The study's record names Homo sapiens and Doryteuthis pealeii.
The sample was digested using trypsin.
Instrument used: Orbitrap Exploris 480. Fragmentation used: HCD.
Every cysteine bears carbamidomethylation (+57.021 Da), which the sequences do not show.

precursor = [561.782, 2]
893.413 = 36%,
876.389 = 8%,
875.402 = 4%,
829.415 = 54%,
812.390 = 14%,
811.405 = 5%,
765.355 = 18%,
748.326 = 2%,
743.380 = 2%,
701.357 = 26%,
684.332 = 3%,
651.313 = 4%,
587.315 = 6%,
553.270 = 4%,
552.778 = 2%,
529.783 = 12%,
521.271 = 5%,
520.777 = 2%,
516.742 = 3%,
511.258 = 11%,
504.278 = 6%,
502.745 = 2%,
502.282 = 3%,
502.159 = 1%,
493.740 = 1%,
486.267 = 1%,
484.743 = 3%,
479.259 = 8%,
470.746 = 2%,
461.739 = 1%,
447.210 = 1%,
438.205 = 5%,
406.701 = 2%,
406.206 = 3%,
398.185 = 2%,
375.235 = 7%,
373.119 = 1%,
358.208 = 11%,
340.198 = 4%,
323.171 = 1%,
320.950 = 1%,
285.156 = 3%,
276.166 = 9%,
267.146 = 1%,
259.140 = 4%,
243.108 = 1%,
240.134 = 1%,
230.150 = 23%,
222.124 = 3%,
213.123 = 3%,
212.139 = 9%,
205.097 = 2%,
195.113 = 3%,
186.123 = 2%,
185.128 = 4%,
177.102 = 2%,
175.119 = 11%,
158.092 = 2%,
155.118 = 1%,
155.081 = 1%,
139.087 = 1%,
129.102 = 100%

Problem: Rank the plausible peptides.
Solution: TKQNM(ox)EVTR
Confidence in the match: high

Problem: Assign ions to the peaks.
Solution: 158.092 y1-NH3; 175.119 y1; 212.139 b2-H2O; 213.123 b2-NH3; 230.150 b2; 259.140 y2-NH3; 276.166 y2; 340.198 b3-H2O; 358.208 b3; 375.235 y3; 438.205 y7-H2O^2; 447.210 y7^2; 479.259 y8-CH4SO^2; 486.267 y4-H2O; 502.745 y8-NH3^2; 504.278 y4; 511.258 y8^2; 529.783 prec-CH4SO^2; 552.778 prec-H2O^2; 553.270 prec-NH3^2; 587.315 y5-CH4SO; 651.313 y5; 684.332 b6-CH4SO; 701.357 y6-CH4SO; 748.326 b6; 765.355 y6; 829.415 y7-CH4SO; 875.402 y7-H2O; 876.389 y7-NH3; 893.413 y7

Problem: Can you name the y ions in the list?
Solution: y1, y2, y3, y4, y5, y6, y7 and y8.

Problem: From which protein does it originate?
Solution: 60 kDa neurofilament protein (Q01240, Doryteuthis pealeii), residues 341 to 349; number of other genes with the same peptide: 2.